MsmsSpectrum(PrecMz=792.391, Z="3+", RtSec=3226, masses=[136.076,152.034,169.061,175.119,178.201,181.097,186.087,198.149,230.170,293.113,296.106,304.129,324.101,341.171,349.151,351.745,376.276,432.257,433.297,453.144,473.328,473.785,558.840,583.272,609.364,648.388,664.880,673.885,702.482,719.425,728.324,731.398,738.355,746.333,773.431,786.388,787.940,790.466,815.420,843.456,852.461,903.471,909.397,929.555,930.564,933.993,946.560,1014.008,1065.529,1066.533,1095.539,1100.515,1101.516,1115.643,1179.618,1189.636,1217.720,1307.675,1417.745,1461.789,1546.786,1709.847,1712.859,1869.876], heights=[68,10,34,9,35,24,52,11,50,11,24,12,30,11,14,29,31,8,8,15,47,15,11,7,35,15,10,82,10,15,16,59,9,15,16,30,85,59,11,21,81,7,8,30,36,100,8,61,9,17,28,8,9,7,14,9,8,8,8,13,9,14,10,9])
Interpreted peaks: 136.076 imm(Y); 169.061 b2-NH3; 186.087 b2; 230.170 cleaved tag; 293.113 internal YE; 296.106 internal YC[Carbamidomethyl]-CO; 324.101 internal YC[Carbamidomethyl]; 349.151 b3; 376.276 y1; 453.144 internal C[Carbamidomethyl]YE; 473.328 y2; 473.785 y6++; 558.840 y8++; 609.364 y9++; 664.880 y10-H2O++; 673.885 y10++; 731.398 y11++; 786.388 p-H2O+++; 787.940 y12++; 790.466 y5; 843.456 y13-H2O++; 852.461 y13++; 933.993 y14++; 946.560 y6; 1014.008 y15++; 1095.539 y16++; 1217.720 y9; 1461.789 y11
Candidates:
- GQYC[Carbamidomethyl]YELDETAVRPGYPK[TMT6plex] | 99%
Formula: C103[13C]4H160N25[15N]O33S | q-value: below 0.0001 | Protein: Vitronectin (Vtn, P29788) | Location: 176-193 | Organism: Mus musculus | Measured neutral mass: 2374.151 Da | Order not fixed by the main ion series: G1-Q2, A11-V12, P14-Y16

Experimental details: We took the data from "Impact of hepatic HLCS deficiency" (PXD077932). Derived from Mus musculus. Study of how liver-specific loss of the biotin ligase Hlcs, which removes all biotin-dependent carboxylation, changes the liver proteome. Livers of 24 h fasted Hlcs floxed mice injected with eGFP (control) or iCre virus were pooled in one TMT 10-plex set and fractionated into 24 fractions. Experimental condition: run type: fraction series; material: liver; genotype: Hlcs floxed; time: 24 h fasted; tmt mix: eGFP-injected control and iCre-injected Hlcs liver knockout; fraction: 22. The digest was prepared with trypsin. Measured on Orbitrap Fusion Lumos (HCD).